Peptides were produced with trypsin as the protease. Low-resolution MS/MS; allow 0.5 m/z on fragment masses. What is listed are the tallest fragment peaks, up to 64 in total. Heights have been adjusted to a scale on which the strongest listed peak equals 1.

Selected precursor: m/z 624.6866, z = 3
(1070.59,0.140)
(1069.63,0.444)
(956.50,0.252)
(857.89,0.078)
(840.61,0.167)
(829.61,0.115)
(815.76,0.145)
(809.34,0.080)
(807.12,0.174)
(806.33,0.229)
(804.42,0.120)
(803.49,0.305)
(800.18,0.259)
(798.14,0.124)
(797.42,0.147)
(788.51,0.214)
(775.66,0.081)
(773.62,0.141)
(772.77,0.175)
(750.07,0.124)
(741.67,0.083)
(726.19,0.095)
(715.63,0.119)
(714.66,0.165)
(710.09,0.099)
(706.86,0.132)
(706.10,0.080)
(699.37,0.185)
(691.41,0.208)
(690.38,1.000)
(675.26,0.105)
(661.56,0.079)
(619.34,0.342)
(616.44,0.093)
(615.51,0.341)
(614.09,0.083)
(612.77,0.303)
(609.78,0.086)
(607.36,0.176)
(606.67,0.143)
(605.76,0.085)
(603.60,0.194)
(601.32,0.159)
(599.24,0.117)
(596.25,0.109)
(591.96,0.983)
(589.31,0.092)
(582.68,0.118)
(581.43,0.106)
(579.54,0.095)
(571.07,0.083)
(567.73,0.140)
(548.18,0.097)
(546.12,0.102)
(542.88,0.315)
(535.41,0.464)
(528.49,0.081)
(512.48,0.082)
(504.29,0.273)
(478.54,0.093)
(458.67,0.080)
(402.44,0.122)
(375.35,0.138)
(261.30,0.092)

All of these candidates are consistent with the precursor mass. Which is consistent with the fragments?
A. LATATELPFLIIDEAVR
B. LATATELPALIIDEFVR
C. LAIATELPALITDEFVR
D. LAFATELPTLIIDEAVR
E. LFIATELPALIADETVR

The peptide is LFIATELPALIADETVR (E). Matched fragment ions of the b and y series: 4 for A, 2 for B, 2 for C, 3 for D and 18 for E.

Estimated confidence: secure
Fragment assignments:
375.35	y3
402.44	y7++
504.29	y4
535.41	b10++
542.88	y10++
591.96	b11++
601.32	y5-H2O
619.34	y5
690.38	y6
691.41	y6 M+1
714.66	y13++
750.07	y14++
788.51	b7
800.18	b15++
803.49	y7
804.42	y7 M+1
840.61	b16-H2O++
956.50	b9
1069.63	b10
1070.59	b10 M+1